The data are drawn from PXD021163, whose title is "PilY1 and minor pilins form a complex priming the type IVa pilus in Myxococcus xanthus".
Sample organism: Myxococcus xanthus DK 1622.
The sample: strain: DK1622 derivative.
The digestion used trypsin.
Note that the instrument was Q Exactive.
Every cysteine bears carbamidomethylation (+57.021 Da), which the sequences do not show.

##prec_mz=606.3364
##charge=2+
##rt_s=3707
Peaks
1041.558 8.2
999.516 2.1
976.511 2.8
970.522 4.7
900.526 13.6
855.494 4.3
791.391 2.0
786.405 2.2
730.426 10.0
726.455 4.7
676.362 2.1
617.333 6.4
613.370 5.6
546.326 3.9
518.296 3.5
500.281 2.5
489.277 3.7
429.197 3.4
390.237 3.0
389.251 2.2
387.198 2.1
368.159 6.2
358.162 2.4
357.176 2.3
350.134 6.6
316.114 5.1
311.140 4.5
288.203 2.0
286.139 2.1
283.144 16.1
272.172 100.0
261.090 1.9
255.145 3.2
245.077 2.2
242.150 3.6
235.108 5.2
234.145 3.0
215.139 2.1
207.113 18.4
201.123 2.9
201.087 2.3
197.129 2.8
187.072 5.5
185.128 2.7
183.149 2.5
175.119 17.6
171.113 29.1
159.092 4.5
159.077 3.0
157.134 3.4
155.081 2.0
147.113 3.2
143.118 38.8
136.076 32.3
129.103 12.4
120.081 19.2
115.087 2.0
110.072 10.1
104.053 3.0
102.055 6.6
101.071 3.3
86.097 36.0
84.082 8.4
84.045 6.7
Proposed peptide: AVADELLLDPR, 99%
Chemical formula: C53H90N14O18
Precursor mass error: +2.1 ppm
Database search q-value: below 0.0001
Species: Myxococcus xanthus
Measured neutral mass: 1210.658 Da
Order not shown by the fragments: A1-V2
Fragment ions: {"y2": 272.172, "a2": 143.118, "Imm-L/I": 86.097, "b2": 171.113, "y1": 175.119, "y9": 1041.558, "Imm-E-H2O": 84.045, "Imm-E": 102.055, "y5": 613.370, "internal-AD": 187.072, "internal-ADE": 316.114, "y6": 726.455, "y8": 970.522, "y7": 855.494, "b3": 242.150, "internal-ADEL": 429.197, "y2-NH3": 255.145, "internal-AD-CO": 159.077, "y4": 500.281, "internal-DEL": 358.162, "b4": 357.176, "internal-DE": 245.077, "internal-VAD": 286.139, "y3": 387.198}
Likely also present: LFHFDYAEDSAETIR [z=3] - y2 288.203, y3 389.251, y4 518.296, y6 676.362, y7 791.391